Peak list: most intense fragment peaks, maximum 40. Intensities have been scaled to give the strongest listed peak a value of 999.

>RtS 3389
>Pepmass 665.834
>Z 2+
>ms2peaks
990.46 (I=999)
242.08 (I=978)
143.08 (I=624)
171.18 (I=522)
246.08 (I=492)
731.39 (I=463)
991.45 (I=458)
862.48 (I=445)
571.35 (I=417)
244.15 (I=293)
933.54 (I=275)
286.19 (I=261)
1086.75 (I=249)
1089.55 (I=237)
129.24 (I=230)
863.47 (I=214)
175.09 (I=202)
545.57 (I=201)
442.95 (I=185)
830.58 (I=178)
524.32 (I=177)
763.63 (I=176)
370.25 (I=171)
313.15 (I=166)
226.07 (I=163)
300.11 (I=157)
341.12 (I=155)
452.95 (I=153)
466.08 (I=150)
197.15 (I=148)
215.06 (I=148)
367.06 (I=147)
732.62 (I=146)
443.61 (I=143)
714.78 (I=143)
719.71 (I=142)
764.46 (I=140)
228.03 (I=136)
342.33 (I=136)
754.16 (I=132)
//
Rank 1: GLAVGAMC[Carbamidomethyl]PIDAR [very high]
Calculated monoisotopic mass: 1329.6533 Da
Share of listed intensity explained: 65%
Cleavages seen: 9 of 12
Residues whose order the peaks leave open: G1-L2, P9-D11
Interpreted peaks: 990.46 is y9, 242.08 is b3, 143.08 is a2, 171.18 is b2, 246.08 is y2, 731.39 is y6, 991.45 is y9 13C, 862.48 is y7, 571.35 is y5, 933.54 is y8, 1089.55 is y10, 863.47 is y7 13C, 175.09 is y1, 545.57 is y10(2+), 370.25 is a5, 313.15 is a4, 341.12 is b4, 228.03 is y2-H2O

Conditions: Sampled organism(s): Methylorubrum extorquens PA1. Conditions of this sample: strain: PA1; material: bacterial cells. Digest: trypsin. The fragmentation method was HCD, and the measurements were made on Orbitrap Fusion. Expect fragment mass errors of up to 0.5 m/z.